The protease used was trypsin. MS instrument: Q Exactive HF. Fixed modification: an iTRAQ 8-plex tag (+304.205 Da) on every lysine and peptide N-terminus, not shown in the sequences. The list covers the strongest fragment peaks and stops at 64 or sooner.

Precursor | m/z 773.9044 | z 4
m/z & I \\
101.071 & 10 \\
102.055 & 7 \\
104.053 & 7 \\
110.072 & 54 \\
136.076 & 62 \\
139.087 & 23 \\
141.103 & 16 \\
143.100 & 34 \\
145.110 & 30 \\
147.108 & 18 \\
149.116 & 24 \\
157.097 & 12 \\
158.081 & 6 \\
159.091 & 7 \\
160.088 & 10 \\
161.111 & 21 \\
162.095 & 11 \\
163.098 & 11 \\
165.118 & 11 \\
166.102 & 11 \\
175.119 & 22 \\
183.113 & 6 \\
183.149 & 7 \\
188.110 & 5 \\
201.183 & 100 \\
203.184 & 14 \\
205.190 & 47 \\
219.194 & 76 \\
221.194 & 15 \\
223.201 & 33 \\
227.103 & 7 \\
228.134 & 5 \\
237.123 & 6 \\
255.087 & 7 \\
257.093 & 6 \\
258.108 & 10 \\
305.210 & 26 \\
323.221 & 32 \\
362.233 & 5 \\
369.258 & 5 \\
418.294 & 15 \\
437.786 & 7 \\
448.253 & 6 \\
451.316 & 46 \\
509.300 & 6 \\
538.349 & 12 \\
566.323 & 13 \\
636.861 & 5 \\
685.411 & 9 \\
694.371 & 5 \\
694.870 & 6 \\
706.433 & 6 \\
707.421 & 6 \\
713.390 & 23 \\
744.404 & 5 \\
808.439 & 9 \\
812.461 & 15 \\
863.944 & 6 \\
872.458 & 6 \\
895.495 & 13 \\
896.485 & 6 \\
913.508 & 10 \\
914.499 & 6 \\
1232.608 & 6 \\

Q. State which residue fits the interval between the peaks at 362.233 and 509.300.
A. With a residue mass of 147.068, phenylalanine (F) matches the gap of 147.067.

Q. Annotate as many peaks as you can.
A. 451.316 (y1+ +K), 636.861 (y9++), 694.371 (y10++ +D), 808.439 (y12++ +EV), 872.458 (y13++ +Q), 362.233 (b1+ +G), 509.300 (b2+ +F), 566.323 (b3+ +G), 713.390 (b4+ +F), 812.461 (b5+ +V), 913.508 (b6+ +T), 863.944 (y13-NH3++), 895.495 (b6-H2O+), 1232.608 (b9-H2O+), 258.108 (int DAA), 101.071 (immonium Q), 102.055 (immonium E), 104.053 (immonium M), 110.072 (immonium H), 136.076 (immonium Y), 305.210 (cleaved tag), 694.870 (y10++ isotope)

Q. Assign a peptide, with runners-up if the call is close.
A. GFGFVTYSSVQEVDAAMASRPHK
Match confidence: firm

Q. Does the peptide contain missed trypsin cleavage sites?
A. Zero missed sites.

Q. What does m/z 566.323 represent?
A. The ion b3+ gives the peak at m/z 566.323; it corresponds to the first 3 residues (GFG), charge 1+.

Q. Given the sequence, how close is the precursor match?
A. Theoretical m/z = 773.9075, thus error = -4.1 ppm.

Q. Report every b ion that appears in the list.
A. b1, b2, b3, b4, b5 and b6.